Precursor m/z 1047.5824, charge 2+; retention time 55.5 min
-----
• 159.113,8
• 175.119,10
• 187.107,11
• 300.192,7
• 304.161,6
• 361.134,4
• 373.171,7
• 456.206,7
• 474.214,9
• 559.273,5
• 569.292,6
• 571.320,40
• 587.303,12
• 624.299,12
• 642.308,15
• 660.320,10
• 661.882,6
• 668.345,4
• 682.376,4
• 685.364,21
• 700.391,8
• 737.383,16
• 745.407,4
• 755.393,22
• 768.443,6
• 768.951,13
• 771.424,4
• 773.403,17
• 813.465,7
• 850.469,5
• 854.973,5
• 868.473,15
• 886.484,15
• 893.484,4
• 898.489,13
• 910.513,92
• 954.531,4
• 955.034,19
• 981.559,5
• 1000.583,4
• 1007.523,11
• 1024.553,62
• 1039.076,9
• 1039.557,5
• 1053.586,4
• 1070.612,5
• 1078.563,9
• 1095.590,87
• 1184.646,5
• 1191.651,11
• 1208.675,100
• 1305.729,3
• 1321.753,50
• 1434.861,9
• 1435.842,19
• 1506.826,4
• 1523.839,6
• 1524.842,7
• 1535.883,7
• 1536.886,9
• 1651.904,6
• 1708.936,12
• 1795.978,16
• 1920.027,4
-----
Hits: {"SVLSGDTLILANPKNPAVER": "99%"}
Modifications: none | Chemical formula: C91H156N26O30 | Error: +1.0 ppm | Matched intensity: 76% | Bond coverage: 14 of 19 | Protein: Probable endonuclease LCL3 (SMACR_05033, A0A8S9A2R0) | Protein positions: 10-29 | Observed mass: 2093.150 Da | Order not shown by the fragments: S1-V2, S4-D6, P16-V18
Peak identities:
-----
• 159.113,8 (a2)
• 175.119,10 (y1)
• 187.107,11 (b2)
• 300.192,7 (b3)
• 304.161,6 (y2)
• 361.134,4 (int SGDT)
• 373.171,7 (int LSGD)
• 456.206,7 (?)
• 474.214,9 (?)
• 559.273,5 (b6)
• 569.292,6 (?)
• 571.320,40 (y5)
• 587.303,12 (?)
• 624.299,12 (?)
• 642.308,15 (b7-H2O)
• 660.320,10 (b7)
• 661.882,6 (?)
• 668.345,4 (?)
• 682.376,4 (?)
• 685.364,21 (y6)
• 700.391,8 (?)
• 737.383,16 (?)
• 745.407,4 (a8)
• 755.393,22 (b8-H2O)
• 768.443,6 (y14^2+)
• 768.951,13 (?)
• 771.424,4 (?)
• 773.403,17 (b8)
• 813.465,7 (y7)
• 850.469,5 (?)
• 854.973,5 (?)
• 868.473,15 (b9-H2O)
• 886.484,15 (b9)
• 893.484,4 (y8-NH3)
• 898.489,13 (?)
• 910.513,92 (y8)
• 954.531,4 (y18^2+)
• 955.034,19 (?)
• 981.559,5 (b10-H2O)
• 1000.583,4 (?)
• 1007.523,11 (y9-NH3)
• 1024.553,62 (y9)
• 1039.076,9 (p-NH3^2+)
• 1039.557,5 (?)
• 1053.586,4 (?)
• 1070.612,5 (b11)
• 1078.563,9 (y10-NH3)
• 1095.590,87 (y10)
• 1184.646,5 (b12)
• 1191.651,11 (y11-NH3)
• 1208.675,100 (y11)
• 1305.729,3 (?)
• 1321.753,50 (y12)
• 1434.861,9 (?)
• 1435.842,19 (?)
• 1506.826,4 (b15-NH3)
• 1523.839,6 (b15)
• 1524.842,7 (b15 iso1)
• 1535.883,7 (y14)
• 1536.886,9 (y14 iso1)
• 1651.904,6 (?)
• 1708.936,12 (?)
• 1795.978,16 (?)
• 1920.027,4 (b19)
-----

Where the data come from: The biological material was derived from Sordaria macrospora. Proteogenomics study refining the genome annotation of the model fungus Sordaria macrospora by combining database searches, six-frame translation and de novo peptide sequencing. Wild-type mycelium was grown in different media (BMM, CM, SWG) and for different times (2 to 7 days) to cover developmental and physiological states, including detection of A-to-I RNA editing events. Experimental condition: strain: R19027 (wild type); genotype: wild type; genome: PRJNA391581; material: mycelium; time: 7 days; medium: BMM liquid medium; method: trypsin digestion, pH 8. Digest: trypsin.